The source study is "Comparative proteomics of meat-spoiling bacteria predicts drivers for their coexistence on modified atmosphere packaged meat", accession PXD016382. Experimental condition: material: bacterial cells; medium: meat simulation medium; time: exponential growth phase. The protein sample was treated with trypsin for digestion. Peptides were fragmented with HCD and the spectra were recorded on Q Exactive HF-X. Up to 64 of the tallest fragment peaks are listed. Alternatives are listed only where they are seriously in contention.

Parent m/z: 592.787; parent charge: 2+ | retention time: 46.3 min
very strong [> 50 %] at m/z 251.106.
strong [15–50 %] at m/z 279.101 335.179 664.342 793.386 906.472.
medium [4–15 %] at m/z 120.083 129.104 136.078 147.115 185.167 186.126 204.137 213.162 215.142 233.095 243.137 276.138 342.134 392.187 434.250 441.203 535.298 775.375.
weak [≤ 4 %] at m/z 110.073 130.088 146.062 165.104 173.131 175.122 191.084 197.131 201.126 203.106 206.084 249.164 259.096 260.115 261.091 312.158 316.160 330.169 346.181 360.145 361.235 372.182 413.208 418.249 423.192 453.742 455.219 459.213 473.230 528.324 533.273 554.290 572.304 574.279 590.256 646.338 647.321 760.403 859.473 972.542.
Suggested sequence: DYIEETVMGK
Certainty: almost certain
Mods: none
Formula: C51H81N11O19S
Theoretical neutral mass: 1183.5431 Da
Intensity explained: 80%
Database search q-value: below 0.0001
Matched peaks: 129.104 y1-H2O, 130.088 y1-NH3, 136.078 Imm-Y, 147.115 y1, 173.131 int(TV-CO), 186.126 y2-H2O, 201.126 int(TV), 204.137 y2, 215.142 int(IE-CO), 243.137 int(IE), 251.106 a2, 259.096 int(EE), 261.091 b2-H2O, 279.101 b2, 312.158 int(ETV-H2O), 330.169 int(ETV), 335.179 y3, 342.134 int(EET-H2O), 360.145 int(EET), 372.182 int(IEE), 392.187 b3, 434.250 y4, 453.742 y8(2+), 459.213 int(EETV), 473.230 int(IEET), 535.298 y5, 646.338 y6-H2O, 647.321 y6-NH3, 664.342 y6, 775.375 y7-H2O, 793.386 y7, 906.472 y8